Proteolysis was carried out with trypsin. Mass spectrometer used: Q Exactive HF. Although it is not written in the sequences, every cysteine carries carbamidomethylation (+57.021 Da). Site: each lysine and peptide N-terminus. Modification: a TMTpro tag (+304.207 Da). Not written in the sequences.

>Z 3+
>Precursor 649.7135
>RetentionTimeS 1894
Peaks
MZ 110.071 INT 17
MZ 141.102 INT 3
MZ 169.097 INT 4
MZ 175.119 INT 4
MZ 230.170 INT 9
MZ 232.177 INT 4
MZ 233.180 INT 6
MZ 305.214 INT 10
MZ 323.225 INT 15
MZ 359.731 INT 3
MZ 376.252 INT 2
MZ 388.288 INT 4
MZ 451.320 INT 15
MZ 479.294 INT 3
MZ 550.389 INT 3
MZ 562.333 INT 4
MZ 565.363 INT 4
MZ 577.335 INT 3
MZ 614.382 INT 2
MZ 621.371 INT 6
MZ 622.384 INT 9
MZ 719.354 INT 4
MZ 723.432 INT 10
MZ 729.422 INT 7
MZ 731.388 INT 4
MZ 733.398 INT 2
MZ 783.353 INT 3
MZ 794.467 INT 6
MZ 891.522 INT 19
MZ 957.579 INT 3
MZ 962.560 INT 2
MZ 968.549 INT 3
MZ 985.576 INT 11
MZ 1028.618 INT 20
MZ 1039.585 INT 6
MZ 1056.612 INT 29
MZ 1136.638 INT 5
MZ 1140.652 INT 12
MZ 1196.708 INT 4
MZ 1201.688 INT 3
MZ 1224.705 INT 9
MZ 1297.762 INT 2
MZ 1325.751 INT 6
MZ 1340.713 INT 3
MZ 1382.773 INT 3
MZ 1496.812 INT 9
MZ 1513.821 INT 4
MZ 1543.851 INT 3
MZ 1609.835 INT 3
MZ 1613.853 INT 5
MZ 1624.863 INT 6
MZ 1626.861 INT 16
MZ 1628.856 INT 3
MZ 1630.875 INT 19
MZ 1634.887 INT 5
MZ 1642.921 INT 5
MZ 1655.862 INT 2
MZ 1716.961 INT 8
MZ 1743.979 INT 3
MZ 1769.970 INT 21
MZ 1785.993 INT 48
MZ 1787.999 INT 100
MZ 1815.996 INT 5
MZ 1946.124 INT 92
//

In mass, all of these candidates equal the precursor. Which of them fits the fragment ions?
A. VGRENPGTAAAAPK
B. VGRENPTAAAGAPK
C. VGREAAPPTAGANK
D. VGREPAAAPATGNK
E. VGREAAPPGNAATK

D: VGREPAAAPATGNK.

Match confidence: 99%
Annotation: 451.32 is y1, 565.36 is y2, 622.38 is y3, 723.43 is y4, 794.47 is y5, 891.52 is y6, 962.56 is y7, 1201.69 is y10, 1543.85 is y13, 985.58 is b7, 1056.61 is b8, 577.34 is b9^2+, 1224.71 is b10, 1325.75 is b11, 1382.77 is b12, 1496.81 is b13, 729.42 is b4-17, 968.55 is b7-17, 1039.59 is b8-17, 1136.64 is b9-17, 957.58 is a7, 1028.62 is a8, 1196.71 is a10, 1297.76 is a11, 305.21 is cleaved tag